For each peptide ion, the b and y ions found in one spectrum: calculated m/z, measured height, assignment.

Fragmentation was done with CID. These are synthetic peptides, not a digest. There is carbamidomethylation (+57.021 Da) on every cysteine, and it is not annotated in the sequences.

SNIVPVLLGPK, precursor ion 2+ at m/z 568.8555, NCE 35
    202.082 (0.14) b2
    301.187 (0.02) y3
    315.166 (0.33) b3
    414.235 (0.41) b4
    723.440 (1.00) b7
    822.545 (0.33) y8
    836.524 (0.02) b8
    935.629 (0.11) y9

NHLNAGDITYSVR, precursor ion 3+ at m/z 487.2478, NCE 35
    175.119 (0.03) y1
    252.109 (0.02) b2
    262.645 (0.09) y4^2+
    274.187 (0.08) y2
    275.640 (0.01) b5^2+
    304.151 (0.06) b6^2+
    313.169 (0.33) y5^2+
    361.219 (0.44) y3
    365.193 (0.01) b3
    369.711 (0.15) y6^2+
    418.206 (0.82) b8^2+
    427.224 (0.04) y7^2+
    455.735 (0.04) y8^2+
    468.730 (0.79) b9^2+
    479.236 (0.05) b4
    524.283 (0.95) y4
    550.273 (0.07) b5
    593.778 (0.13) b11^2+
    607.295 (0.05) b6
    625.330 (1.00) y5
    643.312 (0.02) b12^2+
    722.322 (0.52) b7
    738.414 (0.04) y6
    835.406 (0.23) b8
    853.441 (0.01) y7
    936.453 (0.04) b9

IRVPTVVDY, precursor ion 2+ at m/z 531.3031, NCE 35
    182.081 (0.18) y1
    270.192 (0.05) b2
    297.108 (0.65) y2
    333.719 (0.03) b6^2+
    369.261 (0.11) b3
    383.253 (0.13) b7^2+
    396.177 (0.17) y3
    440.766 (0.55) b8^2+
    466.314 (0.02) b4
    495.245 (0.03) y4
    567.361 (0.06) b5
    666.430 (0.40) b6
    693.345 (0.08) y6
    765.498 (1.00) b7
    792.414 (0.05) y7
    880.525 (0.42) b8

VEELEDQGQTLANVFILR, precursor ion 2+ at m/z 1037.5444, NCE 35
    358.161 (0.04) b3
    401.287 (0.21) y3
    471.245 (0.04) b4
    548.355 (0.77) y4
    600.288 (0.07) b5
    616.362 (0.02) y11^2+
    647.424 (0.23) y5
    680.391 (0.01) y12^2+
    715.314 (0.11) b6
    761.467 (0.65) y6
    802.426 (0.02) y14^2+
    832.504 (1.00) y7
    843.373 (0.20) b7
    858.968 (0.12) y15^2+
    900.395 (0.09) b8
    923.489 (0.12) y16^2+
    945.588 (0.36) y8
    988.010 (0.02) y17^2+
    1028.453 (0.11) b9
    1046.636 (0.47) y9
    1129.501 (0.14) b10
    1174.694 (0.17) y10
    1231.716 (0.59) y11
    1242.585 (0.24) b11
    1313.622 (0.21) b12
    1359.774 (0.20) y12
    1427.665 (0.11) b13
    1474.801 (0.29) y13
    1526.733 (0.41) b14
    1603.844 (0.09) y14
    1673.802 (0.11) b15
    1716.928 (0.01) y15
    1786.886 (0.11) b16
    1899.970 (0.08) b17

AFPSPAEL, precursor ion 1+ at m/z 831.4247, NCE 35
    429.234 (0.30) y4
    516.266 (0.03) y5
    571.287 (0.04) b6
    613.319 (1.00) y6
    700.330 (0.19) b7

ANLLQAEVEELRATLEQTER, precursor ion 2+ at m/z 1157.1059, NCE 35
    405.209 (0.04) y3
    412.255 (0.08) b4
    533.268 (0.55) y4
    540.314 (0.11) b5
    608.836 (0.34) y10^2+
    611.351 (0.07) b6
    662.310 (0.18) y5
    673.357 (0.41) y11^2+
    719.388 (0.04) b13^2+
    737.878 (0.08) y12^2+
    740.394 (0.11) b7
    769.912 (0.04) b14^2+
    775.394 (0.28) y6
    787.413 (1.00) y13^2+
    839.462 (0.04) b8
    851.934 (0.08) y14^2+
    876.442 (0.51) y7
    887.453 (0.27) y15^2+
    947.479 (0.88) y8
    951.482 (0.19) y16^2+
    968.505 (0.09) b9
    1005.529 (0.07) b18^2+
    1008.024 (0.31) y17^2+
    1064.566 (0.41) y18^2+
    1097.547 (0.24) b10
    1103.580 (0.26) y9
    1121.587 (0.35) y19^2+
    1210.631 (0.11) b11
    1216.664 (0.55) y10
    1345.707 (0.24) y11
    1366.733 (0.32) b12
    1437.770 (0.08) b13
    1474.750 (0.09) y12
    1538.817 (0.16) b14
    1573.818 (0.05) y13
    1651.901 (0.20) b15
    1702.861 (0.03) y14
    1773.898 (0.03) y15
    1780.944 (0.70) b16
    1909.003 (0.08) b17

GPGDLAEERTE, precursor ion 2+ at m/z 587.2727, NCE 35
    212.103 (0.02) b3
    249.108 (0.04) y2
    327.130 (0.23) b4
    405.209 (0.14) y3
    440.214 (0.25) b5
    463.222 (0.04) b9^2+
    481.725 (0.01) y8^2+
    510.236 (0.01) y9^2+
    511.251 (0.09) b6
    513.746 (0.23) b10^2+
    534.252 (0.29) y4
    558.762 (0.16) y10^2+
    640.294 (0.07) b7
    663.294 (0.56) y5
    734.332 (1.00) y6
    769.336 (0.04) b8
    847.416 (0.38) y7
    925.437 (0.09) b9
    962.443 (0.06) y8
    1019.464 (0.13) y9
    1026.485 (0.05) b10

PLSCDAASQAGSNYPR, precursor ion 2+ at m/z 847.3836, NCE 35
    272.172 (0.11) y2
    298.176 (0.04) b3
    435.235 (0.15) y3
    458.207 (0.06) b4
    549.278 (0.11) y4
    573.234 (0.31) b5
    618.784 (0.02) y12^2+
    636.310 (0.21) y5
    644.271 (0.11) b6
    693.331 (0.65) y6
    698.799 (0.02) y13^2+
    715.308 (0.22) b7
    742.315 (0.12) y14^2+
    764.369 (0.63) y7
    798.857 (0.04) y15^2+
    802.340 (0.12) b8
    892.427 (0.37) y8
    930.399 (0.15) b9
    979.459 (1.00) y9
    1001.436 (0.20) b10
    1050.496 (0.57) y10
    1058.457 (0.05) b11
    1121.533 (0.53) y11
    1145.489 (0.04) b12
    1236.560 (0.23) y12
    1259.532 (0.09) b13
    1396.591 (0.15) y13
    1422.595 (0.16) b14
    1483.623 (0.29) y14
    1519.648 (0.03) b15
    1596.707 (0.01) y15

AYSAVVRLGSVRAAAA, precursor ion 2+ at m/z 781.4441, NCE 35
    235.108 (0.01) b2
    322.140 (0.04) b3
    393.177 (0.05) b4
    459.267 (0.04) y5
    486.291 (0.02) y10^2+
    492.245 (0.07) b5
    535.825 (0.02) y11^2+
    558.336 (0.04) y6
    585.359 (0.03) y12^2+
    591.314 (0.03) b6
    620.878 (0.07) y13^2+
    630.365 (0.29) b12^2+
    645.368 (0.08) y7
    664.394 (0.07) y14^2+
    665.883 (0.09) b13^2+
    701.402 (0.14) b14^2+
    702.389 (0.28) y8
    736.920 (0.25) b15^2+
    745.926 (1.00) y15^2+
    747.415 (0.23) b7
    815.473 (0.33) y9
    860.499 (0.05) b8
    917.520 (0.06) b9
    971.574 (0.01) y10
    1004.552 (0.07) b10
    1070.643 (0.03) y11
    1103.621 (0.11) b11

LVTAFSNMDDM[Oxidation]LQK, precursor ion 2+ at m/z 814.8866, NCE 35
    275.171 (0.05) y2
    314.207 (0.05) b3
    385.245 (0.07) b4
    388.255 (0.10) y3
    505.718 (0.03) y8^2+
    532.313 (0.16) b5
    535.291 (0.11) y4
    549.234 (0.03) y9^2+
    619.345 (0.10) b6
    622.768 (0.13) y10^2+
    650.318 (0.21) y5
    658.286 (0.10) y11^2+
    708.810 (1.00) y12^2+
    733.388 (0.10) b7
    758.345 (0.08) y13^2+
    765.345 (0.59) y6
    864.428 (0.15) b8
    896.385 (0.33) y7
    979.455 (0.11) b9
    1010.428 (0.52) y8
    1094.482 (0.08) b10
    1097.460 (1.00) y9
    1241.518 (0.16) b11
    1244.529 (0.52) y10
    1315.566 (0.16) y11
    1354.602 (0.08) b12
    1416.613 (0.16) y12
    1482.660 (0.21) b13

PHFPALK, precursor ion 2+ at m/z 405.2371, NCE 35
    147.113 (0.12) y1
    235.119 (0.83) b2
    260.197 (0.06) y2
    288.181 (0.01) y5^2+
    331.234 (0.04) y3
    332.184 (0.02) b6^2+
    356.711 (0.91) y6^2+
    382.187 (0.11) b3
    428.287 (0.21) y4
    550.277 (0.08) b5
    575.355 (1.00) y5
    663.361 (0.27) b6
    712.414 (0.13) y6

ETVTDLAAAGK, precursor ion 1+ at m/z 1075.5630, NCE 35
    330.166 (0.04) b3
    346.208 (0.40) y4
    417.246 (0.45) y5
    431.214 (0.02) b4
    530.330 (1.00) y6
    546.241 (0.05) b5
    645.357 (0.23) y7
    659.325 (0.08) b6
    730.362 (0.26) b7
    746.404 (0.38) y8
    801.399 (0.46) b8
    845.473 (0.20) y9
    872.436 (0.39) b9
    929.457 (0.15) b10
    946.520 (0.17) y10

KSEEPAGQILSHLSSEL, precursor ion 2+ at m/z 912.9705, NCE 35
    345.177 (0.02) b3
    348.177 (0.01) y3
    435.209 (0.02) y4
    474.219 (0.10) b4
    548.293 (0.05) y5
    563.809 (0.01) y10^2+
    570.798 (0.01) b11^2+
    571.272 (0.02) b5
    639.328 (0.16) b12^2+
    642.309 (0.07) b6
    676.364 (0.05) y13^2+
    685.352 (0.18) y6
    695.870 (0.27) b13^2+
    699.331 (0.05) b7
    739.386 (0.37) b14^2+
    740.886 (0.03) y14^2+
    772.384 (0.32) y7
    782.902 (0.21) b15^2+
    805.407 (0.02) y15^2+
    827.389 (0.13) b8
    847.423 (1.00) b16^2+
    848.923 (0.13) y16^2+
    885.468 (0.21) y8
    940.473 (0.20) b9
    998.552 (0.14) y9
    1053.557 (0.40) b10
    1126.610 (0.02) y10
    1140.589 (0.23) b11
    1183.632 (0.10) y11
    1254.669 (0.03) y12
    1277.648 (0.20) b12
    1351.722 (0.44) y13
    1390.733 (0.09) b13
    1480.764 (0.05) y14
    1609.807 (0.02) y15
    1696.839 (0.05) y16